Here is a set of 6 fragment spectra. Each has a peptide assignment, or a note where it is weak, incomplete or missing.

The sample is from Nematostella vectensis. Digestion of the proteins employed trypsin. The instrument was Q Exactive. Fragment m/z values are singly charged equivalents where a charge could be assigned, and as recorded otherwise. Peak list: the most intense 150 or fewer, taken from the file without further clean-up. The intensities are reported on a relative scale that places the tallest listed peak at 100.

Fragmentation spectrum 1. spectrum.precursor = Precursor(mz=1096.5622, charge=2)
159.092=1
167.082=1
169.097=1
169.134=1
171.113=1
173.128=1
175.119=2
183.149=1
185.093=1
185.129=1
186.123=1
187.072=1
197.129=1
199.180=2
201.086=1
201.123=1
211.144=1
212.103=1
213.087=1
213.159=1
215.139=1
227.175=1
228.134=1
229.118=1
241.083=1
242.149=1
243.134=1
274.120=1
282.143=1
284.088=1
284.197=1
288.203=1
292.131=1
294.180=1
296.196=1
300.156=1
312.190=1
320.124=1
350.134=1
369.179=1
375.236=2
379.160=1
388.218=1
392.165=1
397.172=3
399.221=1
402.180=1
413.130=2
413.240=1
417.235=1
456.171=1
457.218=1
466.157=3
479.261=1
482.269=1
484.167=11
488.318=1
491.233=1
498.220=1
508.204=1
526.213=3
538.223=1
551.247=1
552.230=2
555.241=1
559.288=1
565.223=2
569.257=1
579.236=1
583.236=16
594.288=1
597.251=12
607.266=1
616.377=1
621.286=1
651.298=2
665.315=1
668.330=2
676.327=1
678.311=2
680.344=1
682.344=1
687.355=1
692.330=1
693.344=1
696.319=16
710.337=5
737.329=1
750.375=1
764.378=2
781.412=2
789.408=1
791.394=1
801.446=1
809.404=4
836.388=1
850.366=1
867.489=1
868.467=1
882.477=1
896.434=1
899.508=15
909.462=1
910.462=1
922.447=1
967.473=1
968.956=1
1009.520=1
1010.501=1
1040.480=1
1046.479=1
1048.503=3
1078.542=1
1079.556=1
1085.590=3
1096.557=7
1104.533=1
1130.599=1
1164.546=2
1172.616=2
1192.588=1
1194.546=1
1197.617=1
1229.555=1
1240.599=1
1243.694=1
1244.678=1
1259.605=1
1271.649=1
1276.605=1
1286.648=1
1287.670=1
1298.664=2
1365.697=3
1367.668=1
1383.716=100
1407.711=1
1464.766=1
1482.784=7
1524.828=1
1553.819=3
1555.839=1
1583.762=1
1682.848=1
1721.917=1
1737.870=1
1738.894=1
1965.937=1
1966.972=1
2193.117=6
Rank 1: IIN[Ammonia-loss]GEEAVPNSWPWQLSLR
Confidence: moderate, 65%
Also possible: other, very weak, 35%
What each peak is: imm. W (159.092), internal VP-CO (169.134), internal AV (171.113), internal LS-CO (173.128), y1 (175.119), internal GE (187.072), internal VP (197.129), a2 (199.180), internal EA (201.086), internal LS (201.123), internal PN (212.103), b2 (227.175), internal QL (242.149), internal SW (274.120), internal EAV-H2O (282.143), internal N[Ammonia-loss]GE (284.088), y2 (288.203), a3 (296.196), internal EAV (300.156), y3 (375.236), internal IN[Ammonia-loss]GE (397.172), internal N[Ammonia-loss]GEE (413.130), y4 (488.318), y5 (616.377), b6-H2O (621.286), a7 (682.344), b7-H2O (692.330), b7 (710.337), a8 (781.412), b8-H2O (791.394), b8 (809.404), y7-NH3 (882.477), y7 (899.508), y8 (1085.590), parent++ (1096.557), y9 (1172.616), y11-H2O (1365.697), y11 (1383.716), y12-H2O (1464.766), y12 (1482.784), y13 (1553.819), y17 (1965.937)

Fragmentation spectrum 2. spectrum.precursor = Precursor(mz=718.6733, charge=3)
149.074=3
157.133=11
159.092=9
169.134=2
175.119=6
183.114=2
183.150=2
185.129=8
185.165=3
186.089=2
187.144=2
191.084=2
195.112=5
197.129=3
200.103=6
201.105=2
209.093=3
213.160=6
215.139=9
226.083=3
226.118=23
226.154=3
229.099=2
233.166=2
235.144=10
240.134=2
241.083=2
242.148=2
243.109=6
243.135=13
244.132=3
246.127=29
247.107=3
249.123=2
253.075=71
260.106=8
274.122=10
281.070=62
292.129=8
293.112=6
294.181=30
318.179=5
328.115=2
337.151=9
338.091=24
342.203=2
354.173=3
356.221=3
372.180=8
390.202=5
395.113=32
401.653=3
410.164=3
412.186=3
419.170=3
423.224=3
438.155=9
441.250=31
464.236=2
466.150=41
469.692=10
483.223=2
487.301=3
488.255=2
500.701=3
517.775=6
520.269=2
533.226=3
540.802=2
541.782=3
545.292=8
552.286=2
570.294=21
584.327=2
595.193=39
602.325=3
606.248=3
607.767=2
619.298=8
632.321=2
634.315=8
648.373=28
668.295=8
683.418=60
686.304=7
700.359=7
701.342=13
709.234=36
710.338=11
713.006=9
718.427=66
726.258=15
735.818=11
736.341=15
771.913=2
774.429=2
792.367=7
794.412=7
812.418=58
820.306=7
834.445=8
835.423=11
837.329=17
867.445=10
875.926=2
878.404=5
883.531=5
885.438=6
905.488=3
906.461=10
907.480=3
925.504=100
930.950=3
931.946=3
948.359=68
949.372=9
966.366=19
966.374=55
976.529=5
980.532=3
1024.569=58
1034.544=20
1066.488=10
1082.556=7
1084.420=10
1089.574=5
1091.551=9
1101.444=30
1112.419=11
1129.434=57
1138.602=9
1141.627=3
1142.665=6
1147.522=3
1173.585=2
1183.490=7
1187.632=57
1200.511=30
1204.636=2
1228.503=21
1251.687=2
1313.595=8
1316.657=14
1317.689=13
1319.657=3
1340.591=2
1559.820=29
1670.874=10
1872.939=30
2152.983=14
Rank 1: C[Carbamidomethyl]LQN[Deamidated]SVMDIDAAWPKFEK as its M+1 isotope
Confidence: weak, 40%
Also possible: other, weak, 60%
What each peak is: imm. W (159.092), a2 (246.127), b2 (274.122), y3 (423.224), y5 (648.373), y6 (834.445), y7 (905.488), y8 (976.529), y9 (1091.551), y10 (1204.636), y11 (1319.657)

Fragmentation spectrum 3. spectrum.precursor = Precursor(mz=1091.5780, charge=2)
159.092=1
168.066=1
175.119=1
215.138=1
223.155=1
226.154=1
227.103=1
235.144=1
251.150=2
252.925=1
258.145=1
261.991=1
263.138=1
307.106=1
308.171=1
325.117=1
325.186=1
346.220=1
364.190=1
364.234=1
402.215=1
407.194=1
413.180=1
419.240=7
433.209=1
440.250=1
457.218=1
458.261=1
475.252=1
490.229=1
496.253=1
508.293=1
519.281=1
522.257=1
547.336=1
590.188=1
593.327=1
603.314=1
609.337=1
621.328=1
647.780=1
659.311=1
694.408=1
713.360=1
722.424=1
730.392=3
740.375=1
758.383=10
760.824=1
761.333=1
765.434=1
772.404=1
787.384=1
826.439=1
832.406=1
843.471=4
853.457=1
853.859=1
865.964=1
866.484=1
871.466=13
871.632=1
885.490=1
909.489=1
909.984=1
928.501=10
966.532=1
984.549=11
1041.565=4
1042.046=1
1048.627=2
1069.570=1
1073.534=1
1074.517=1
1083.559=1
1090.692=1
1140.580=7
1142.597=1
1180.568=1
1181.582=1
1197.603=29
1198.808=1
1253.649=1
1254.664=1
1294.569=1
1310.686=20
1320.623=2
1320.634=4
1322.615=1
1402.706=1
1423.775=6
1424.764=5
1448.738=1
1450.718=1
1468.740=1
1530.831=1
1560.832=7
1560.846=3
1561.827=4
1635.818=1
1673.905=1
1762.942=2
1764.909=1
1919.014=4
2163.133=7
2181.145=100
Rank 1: VYTSGLHLIGPDYAFKPFR as its M+1 isotope
Confidence: very strong, 99%
PTMs: none | Bond coverage: 15 of 18
What each peak is: y1 (175.119), internal LH-CO (223.155), internal KP (226.154), a2 (235.144), internal LH (251.150), internal SGL (258.145), b2 (263.138), internal GLH (308.171), b3 (364.190), internal LHL (364.234), y3-NH3 (402.215), y3 (419.240), b4-H2O (433.209), b5-H2O (490.229), y4 (547.336), a6 (593.327), b6-H2O (603.314), b6 (621.328), y5 (694.408), a7 (730.392), b7-H2O (740.375), b7 (758.383), y6 (765.434), y13-NH3++ (772.404), a8 (843.471), b8-H2O (853.457), y15++ (865.964), b8 (871.466), y16++ (909.489), y16++ 13C (909.984), y7 (928.501), b9-H2O (966.532), b9 (984.549), b10 (1041.565), y9 (1140.580), y10-NH3 (1180.568), y10 (1197.603), b12 (1253.649), y11 (1310.686), y12 (1423.775), y13 (1560.832), y13 13C (1561.827), y14 (1673.905), y17 (1919.014), parent (2181.145)

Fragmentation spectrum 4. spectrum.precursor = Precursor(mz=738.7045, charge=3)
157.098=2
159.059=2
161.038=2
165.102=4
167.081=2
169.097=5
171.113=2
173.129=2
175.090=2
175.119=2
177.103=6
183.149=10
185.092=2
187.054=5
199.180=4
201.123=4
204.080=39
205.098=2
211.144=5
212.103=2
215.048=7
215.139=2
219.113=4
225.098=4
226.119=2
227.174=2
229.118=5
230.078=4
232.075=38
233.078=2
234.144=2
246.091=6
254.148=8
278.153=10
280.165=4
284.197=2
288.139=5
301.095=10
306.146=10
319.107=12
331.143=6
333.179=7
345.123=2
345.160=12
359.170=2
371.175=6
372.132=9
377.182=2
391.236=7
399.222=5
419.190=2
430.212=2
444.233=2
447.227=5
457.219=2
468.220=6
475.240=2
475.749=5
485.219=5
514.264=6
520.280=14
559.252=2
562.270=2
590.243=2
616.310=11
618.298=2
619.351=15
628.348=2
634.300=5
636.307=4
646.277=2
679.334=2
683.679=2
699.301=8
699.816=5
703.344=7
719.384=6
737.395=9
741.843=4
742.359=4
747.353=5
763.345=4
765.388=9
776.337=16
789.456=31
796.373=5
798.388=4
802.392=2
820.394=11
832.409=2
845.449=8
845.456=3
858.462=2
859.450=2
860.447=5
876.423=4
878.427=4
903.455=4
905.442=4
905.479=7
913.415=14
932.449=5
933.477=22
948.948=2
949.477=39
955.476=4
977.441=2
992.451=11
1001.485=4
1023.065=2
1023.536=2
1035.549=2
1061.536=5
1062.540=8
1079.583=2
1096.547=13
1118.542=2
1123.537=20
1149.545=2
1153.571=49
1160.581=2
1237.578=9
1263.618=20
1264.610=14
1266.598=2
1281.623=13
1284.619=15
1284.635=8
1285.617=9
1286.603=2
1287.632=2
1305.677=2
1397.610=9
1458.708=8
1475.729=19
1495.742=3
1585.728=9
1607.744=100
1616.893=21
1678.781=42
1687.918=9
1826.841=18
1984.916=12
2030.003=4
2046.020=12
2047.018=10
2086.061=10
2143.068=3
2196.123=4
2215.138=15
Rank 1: APHSKDPSIQGFC[Carbamidomethyl]GIVEIMK
Confidence: very strong, 99%
PTMs: carbamidomethylation on C13 | Bond coverage: 14 of 19 | Cleavage: one end was not made by the enzyme
What each peak is: b2 (169.097), y2 (278.153), internal C[Carbamidomethyl]GI (331.143), y3 (391.236), internal GIVE (399.222), internal C[Carbamidomethyl]GIV (430.212), internal HSKD (468.220), y8++ (475.240), y4 (520.280), b6-H2O (618.298), y5 (619.351), b6 (636.307), b14++ (741.843), y7 (789.456), b15++ (798.388), b8-H2O (802.392), b8 (820.394), a9 (905.479), y8-NH3 (932.449), b9 (933.477), y8 (949.477), b10 (1061.536), y9 (1096.547), b11 (1118.542), y10 (1153.571), y11-H2O (1263.618), y11 (1281.623), y18 (2046.020), y18 13C (2047.018), y19 (2143.068)

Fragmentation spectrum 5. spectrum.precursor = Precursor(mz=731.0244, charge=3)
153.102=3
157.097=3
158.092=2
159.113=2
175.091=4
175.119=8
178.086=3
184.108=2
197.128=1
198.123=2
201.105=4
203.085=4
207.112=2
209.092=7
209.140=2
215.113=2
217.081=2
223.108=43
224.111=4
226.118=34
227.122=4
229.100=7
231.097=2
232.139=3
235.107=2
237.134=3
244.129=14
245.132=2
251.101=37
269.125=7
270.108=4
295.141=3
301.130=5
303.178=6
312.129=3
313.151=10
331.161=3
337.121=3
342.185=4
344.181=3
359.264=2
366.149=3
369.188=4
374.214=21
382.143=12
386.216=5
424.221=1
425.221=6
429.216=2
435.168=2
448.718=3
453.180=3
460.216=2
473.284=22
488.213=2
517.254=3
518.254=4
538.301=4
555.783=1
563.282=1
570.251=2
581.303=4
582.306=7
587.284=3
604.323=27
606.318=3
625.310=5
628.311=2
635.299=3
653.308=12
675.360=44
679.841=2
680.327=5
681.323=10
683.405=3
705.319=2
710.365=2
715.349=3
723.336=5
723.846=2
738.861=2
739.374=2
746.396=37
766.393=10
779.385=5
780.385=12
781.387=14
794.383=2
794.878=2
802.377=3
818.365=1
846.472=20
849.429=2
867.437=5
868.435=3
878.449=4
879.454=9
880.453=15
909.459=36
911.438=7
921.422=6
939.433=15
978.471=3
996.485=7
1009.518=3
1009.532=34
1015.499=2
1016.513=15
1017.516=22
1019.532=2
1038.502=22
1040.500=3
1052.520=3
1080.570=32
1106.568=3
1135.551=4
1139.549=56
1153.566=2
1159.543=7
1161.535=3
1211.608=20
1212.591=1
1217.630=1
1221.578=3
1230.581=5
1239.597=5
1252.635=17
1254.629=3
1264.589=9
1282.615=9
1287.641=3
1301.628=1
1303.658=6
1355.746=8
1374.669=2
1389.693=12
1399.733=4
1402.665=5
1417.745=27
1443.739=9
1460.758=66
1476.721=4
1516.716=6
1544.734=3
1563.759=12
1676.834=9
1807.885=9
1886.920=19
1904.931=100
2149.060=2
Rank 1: [Carbamyl]-DKPMLSSHLTEYAAMVAAGR
Confidence: moderate, 80%
Also possible: DK[Carbamyl]PMLSSHLTEYAAMVAAGR, very weak, 5%
The doubt is over which residue is modified.
What each peak is (first sequence): y1-NH3 (158.092), internal AM-CO (175.091), y1 (175.119), internal PM-CO (201.105), internal AM (203.085), internal YA-CO (207.112), y2-NH3 (215.113), internal PM (229.100), internal TE (231.097), y2 (232.139), internal YA (235.107), internal ML (245.132), b2-H2O (269.125), b2-NH3 (270.108), y3 (303.178), internal SSH (312.129), internal PML (342.185), internal LTE (344.181), y4 (374.214), internal PMLS (429.216), y5 (473.284), b9-NH3++ (518.254), y6 (604.323), b5 (628.311), internal PMLSSH (653.308), y7 (675.360), b6 (715.349), b12++ (723.336), y14++ (738.861), y8 (746.396), b14++ (794.383), b14++ 13C (794.878), b7 (802.377), y9 (909.459), a8 (911.438), b8-H2O (921.422), b8 (939.433), y10 (1038.502), b9 (1052.520), b10-H2O (1135.551), y11 (1139.549), b10 (1153.566), y12 (1252.635), b11-H2O (1264.589), b11 (1282.615), y13 (1389.693), y14 (1476.721), b13 (1516.716), y15 (1563.759), y16 (1676.834), y17 (1807.885), y18-H2O (1886.920), y18 (1904.931)

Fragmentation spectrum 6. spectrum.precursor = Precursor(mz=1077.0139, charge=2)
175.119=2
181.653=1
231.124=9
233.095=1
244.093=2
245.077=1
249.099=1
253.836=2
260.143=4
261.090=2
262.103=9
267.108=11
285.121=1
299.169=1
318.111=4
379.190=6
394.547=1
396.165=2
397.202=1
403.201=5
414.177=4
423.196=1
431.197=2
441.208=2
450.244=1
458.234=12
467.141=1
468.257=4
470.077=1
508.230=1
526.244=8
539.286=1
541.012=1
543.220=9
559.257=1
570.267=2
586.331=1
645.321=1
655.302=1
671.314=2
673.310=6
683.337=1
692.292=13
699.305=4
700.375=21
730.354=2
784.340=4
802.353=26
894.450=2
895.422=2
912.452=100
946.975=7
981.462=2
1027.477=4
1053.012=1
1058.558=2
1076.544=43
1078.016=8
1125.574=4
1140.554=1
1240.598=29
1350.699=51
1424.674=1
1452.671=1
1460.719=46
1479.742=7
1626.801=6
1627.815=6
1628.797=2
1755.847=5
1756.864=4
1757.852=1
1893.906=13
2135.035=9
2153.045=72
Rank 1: unknown